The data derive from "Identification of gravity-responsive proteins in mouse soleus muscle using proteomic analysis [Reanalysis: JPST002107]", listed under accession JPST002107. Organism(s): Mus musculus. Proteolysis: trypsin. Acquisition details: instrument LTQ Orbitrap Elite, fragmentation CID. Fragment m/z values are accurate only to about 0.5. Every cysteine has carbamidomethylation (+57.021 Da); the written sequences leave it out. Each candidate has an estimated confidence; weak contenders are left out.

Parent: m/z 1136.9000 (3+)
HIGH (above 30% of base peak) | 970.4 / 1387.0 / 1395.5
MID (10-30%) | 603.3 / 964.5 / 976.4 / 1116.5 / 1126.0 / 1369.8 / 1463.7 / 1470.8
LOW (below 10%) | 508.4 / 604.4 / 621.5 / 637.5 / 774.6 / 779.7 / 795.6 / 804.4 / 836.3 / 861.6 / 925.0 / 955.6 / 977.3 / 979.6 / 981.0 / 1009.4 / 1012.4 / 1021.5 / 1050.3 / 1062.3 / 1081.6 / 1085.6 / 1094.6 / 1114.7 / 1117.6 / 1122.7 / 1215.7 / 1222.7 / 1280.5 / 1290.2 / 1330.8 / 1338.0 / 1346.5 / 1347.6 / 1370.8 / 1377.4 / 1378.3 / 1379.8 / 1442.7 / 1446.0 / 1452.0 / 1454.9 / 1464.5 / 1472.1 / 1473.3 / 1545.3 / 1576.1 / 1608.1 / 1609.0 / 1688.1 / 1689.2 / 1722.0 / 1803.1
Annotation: nothing assigned
Call: no reliable match
Measured neutral mass: 3407.678 Da